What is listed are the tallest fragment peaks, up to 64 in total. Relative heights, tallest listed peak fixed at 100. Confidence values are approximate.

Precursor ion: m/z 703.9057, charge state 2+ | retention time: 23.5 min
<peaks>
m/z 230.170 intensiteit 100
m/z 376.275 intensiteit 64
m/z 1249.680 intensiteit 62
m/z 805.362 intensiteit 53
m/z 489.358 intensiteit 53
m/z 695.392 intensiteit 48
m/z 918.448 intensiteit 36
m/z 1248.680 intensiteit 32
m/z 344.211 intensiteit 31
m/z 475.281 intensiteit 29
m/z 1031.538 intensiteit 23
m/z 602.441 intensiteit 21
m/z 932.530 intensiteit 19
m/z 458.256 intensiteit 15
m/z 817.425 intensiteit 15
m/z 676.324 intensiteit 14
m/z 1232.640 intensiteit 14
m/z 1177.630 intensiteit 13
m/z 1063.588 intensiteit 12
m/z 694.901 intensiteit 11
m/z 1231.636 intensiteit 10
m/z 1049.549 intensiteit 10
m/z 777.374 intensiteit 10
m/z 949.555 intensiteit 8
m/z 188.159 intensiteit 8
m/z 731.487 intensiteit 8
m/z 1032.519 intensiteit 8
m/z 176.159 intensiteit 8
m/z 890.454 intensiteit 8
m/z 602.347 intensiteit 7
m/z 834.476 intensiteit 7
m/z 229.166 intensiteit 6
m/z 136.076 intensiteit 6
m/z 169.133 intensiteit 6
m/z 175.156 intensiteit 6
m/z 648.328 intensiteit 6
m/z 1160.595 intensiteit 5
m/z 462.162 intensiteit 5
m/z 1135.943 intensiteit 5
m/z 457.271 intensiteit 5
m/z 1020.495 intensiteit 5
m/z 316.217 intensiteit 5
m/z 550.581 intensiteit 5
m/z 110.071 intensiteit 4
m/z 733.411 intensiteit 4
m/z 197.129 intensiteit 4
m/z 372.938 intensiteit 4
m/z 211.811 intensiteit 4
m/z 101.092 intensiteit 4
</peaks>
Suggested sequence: [TMT6plex]-NNW[Dioxidation]EILK[TMT6plex] (90%)
PTMs: a TMT 6/10/11-plex tag on the N-terminus, dioxidation on W3 and a TMT 6/10/11-plex tag on K7
Molecular formula: C58[13C]8H105N13[15N]2O18
Explained intensity: 68%
From protein: Cadherin-17 (CDH17, A0A8V0YEJ3)
Organism: Gallus gallus
Observed mass: 1405.797 Da
Order not fixed by the main ion series: none
Fragment ions:
tag ion 230.17
a1 316.22
b1 344.21
y1 376.28
b2 458.26
internal NW[Dioxidation]E 462.16
y5(2+) 475.28
y2 489.36
y3 602.44
a3 648.33
b3 676.32
parent-H2O(2+) 694.90
parent-NH3(2+) 695.39
y4 731.49
a4 777.37
b4 805.36
a5 890.45
b5 918.45
y5-NH3 932.53
y5 949.56
b6 1031.54
y6 1063.59

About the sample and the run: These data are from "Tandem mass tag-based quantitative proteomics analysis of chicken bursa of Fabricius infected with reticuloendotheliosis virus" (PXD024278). Source species: Gallus gallus. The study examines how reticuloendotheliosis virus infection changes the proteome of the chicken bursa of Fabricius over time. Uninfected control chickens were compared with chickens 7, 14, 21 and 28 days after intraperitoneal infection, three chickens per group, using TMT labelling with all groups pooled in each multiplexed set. Bursa ground in liquid nitrogen, TCA/acetone precipitation, SDS lysis, trypsin digestion, TMT labelling and pooling, high-pH reversed-phase fractionation into 6 fractions; nanoLC (EASY-nLC 1000) Q Exactive Plus DDA. The enzyme used for digestion was trypsin. Peptides were fragmented with HCD and the spectra were recorded on Q Exactive Plus.